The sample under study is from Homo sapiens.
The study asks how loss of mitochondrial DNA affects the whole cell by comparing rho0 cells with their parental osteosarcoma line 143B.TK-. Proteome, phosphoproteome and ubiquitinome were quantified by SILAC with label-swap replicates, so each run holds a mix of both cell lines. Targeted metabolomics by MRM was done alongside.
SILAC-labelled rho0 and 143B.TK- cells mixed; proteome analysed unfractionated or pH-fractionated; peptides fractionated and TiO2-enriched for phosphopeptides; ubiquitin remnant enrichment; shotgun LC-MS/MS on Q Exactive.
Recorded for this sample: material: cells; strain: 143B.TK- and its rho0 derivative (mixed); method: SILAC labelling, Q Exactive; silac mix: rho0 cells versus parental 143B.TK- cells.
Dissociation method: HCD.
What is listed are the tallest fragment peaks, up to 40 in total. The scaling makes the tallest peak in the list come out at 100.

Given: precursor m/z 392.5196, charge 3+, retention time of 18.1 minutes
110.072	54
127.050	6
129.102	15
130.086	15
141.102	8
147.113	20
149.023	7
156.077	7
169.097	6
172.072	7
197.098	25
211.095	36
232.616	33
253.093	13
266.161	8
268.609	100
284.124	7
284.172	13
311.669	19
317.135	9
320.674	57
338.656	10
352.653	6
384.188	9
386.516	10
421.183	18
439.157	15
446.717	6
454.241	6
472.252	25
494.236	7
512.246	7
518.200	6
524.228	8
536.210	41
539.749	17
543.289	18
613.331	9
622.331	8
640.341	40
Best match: PGEHDPASTHK (99%)
PTMs: none; Molecular formula: C49H74N16O18; Calculated mass: 1174.5367 Da; Error: +0.2 ppm; Bonds covered: 8 of 10; Neutral mass: 1174.537 Da; Residues the ladder does not order: G2-E3, S8-T9
Explained peaks:
m/z 147.113: y1 +K
m/z 284.172: y2 +H
m/z 472.252: y4 +ST
m/z 543.289: y5 +A
m/z 640.341: y6 +P
m/z 320.674: y6^2+
m/z 446.717: y8^2+ +HD
m/z 539.749: y10^2+ +GE
m/z 284.124: b3 +PGE
m/z 421.183: b4 +H
m/z 211.095: b4^2+
m/z 536.210: b5 +D
m/z 268.609: b5^2+
m/z 317.135: b6^2+ +P
m/z 352.653: b7^2+ +A
m/z 129.102: y1-18
m/z 130.086: y1-17
m/z 266.161: y2-18
m/z 454.241: y4-18
m/z 622.331: y6-18
m/z 311.669: y6-18^2+
m/z 518.200: b5-18
m/z 386.516: prec-18^3+
m/z 141.102: internal-PA-28
m/z 169.097: internal-PA
m/z 253.093: internal-HD
m/z 439.157: internal-GEHD
m/z 494.236: internal-PASTH
m/z 110.072: immonium H